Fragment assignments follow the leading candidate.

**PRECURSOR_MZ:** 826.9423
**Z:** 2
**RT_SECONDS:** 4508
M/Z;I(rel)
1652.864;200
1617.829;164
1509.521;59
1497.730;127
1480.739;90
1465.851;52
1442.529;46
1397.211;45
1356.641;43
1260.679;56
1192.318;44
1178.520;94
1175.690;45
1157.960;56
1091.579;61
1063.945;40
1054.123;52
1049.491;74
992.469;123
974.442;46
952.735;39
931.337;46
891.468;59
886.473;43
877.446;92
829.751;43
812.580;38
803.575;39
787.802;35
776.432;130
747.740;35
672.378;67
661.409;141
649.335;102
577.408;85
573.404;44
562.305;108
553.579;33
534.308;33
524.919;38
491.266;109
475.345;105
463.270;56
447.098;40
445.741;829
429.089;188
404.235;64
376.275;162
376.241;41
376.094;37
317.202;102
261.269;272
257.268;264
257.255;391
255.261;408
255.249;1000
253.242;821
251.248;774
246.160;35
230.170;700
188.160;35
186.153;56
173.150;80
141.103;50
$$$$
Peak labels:
y1+ 376.275
y2+ 475.345
y4+ 661.409
y5+ 776.432
y6+ 891.468
y8+ 1091.579
b1+ 317.202
b2+ 404.235
b3+ 491.266
b4+ 562.305
b5+ 649.335
b7+ 877.446
b8+ 992.469
b9+ 1049.491
a2+ 376.241
a3+ 463.270
a4+ 534.308
precursor+ 1652.864
intact tag 230.170
Top hit: [+229.1629]-SSSASLDDGEVK[+229.1629]
Confidence: 99%
Formula: C63[13C]8H119N15[15N]2O27 | Calculated monoisotopic mass: 1651.8670 Da | Precursor error: +1.8 ppm | Share of listed intensity explained: 26% | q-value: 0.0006 | Taxon: Cyprinodon variegatus | Precursor neutral mass: 1651.870 Da

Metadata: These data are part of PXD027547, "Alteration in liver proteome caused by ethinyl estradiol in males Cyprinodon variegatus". Source organism: Cyprinodon variegatus. The study asks how the synthetic estrogen ethinyl estradiol changes the liver proteome of adult male sheepshead minnow. Fish were exposed to 100 ng/L ethinyl estradiol or a DMSO solvent control for 7 days. Five pools per treatment, each of three fish, were labelled in one TMT10-plex set and split into 8 fractions. Conditions of this sample: run type: fraction series; material: liver; sex: male; TMT mix: 5 ethinyl estradiol 100 ng/L pools and 5 solvent control (DMSO) pools; time: 7 days exposure. The protein sample was treated with trypsin for digestion. Tandem mass spectra were obtained on LTQ Orbitrap Elite.